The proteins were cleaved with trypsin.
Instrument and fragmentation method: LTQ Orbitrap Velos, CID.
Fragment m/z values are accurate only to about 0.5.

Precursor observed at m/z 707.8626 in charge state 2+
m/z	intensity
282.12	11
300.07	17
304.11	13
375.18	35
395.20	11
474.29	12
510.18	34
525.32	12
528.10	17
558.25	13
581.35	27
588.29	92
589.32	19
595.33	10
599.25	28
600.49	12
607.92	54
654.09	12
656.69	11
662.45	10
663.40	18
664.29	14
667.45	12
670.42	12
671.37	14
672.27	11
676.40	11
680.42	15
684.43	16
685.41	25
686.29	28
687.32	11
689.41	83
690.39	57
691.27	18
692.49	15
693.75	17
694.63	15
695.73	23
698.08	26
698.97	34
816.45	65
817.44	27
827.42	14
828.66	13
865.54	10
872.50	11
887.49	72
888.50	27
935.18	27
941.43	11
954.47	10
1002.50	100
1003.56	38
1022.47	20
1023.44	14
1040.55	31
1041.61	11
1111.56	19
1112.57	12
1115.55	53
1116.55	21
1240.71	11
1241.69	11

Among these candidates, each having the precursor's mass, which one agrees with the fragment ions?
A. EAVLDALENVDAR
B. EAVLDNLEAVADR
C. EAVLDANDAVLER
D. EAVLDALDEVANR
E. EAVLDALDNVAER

Answer: E (EAVLDALDNVAER). Matched fragment ions of the b and y series: 10 for A, 8 for B, 13 for C, 12 for D and 18 for E.

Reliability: 0.99
Peak identities: 282.12 = b3-H2O; 300.07 = b3; 304.11 = y2; 375.18 = y3; 395.20 = b4-H2O; 474.29 = y4; 510.18 = b5-H2O; 558.25 = y10++; 581.35 = b6-H2O; 588.29 = y5; 589.32 = y5 13C; 599.25 = b6; 607.92 = y11++; 684.43 = a7; 686.29 = y6-NH3; 687.32 = y6-NH3 13C; 698.97 = parent-H2O++; 816.45 = y7; 817.44 = y7 13C; 827.42 = b8; 887.49 = y8; 888.50 = y8 13C; 941.43 = b9; 1002.50 = y9; 1003.56 = y9 13C; 1022.47 = b10-H2O; 1023.44 = b10-H2O 13C; 1040.55 = b10; 1041.61 = b10 13C; 1111.56 = b11; 1112.57 = b11 13C; 1115.55 = y10; 1116.55 = y10 13C; 1240.71 = b12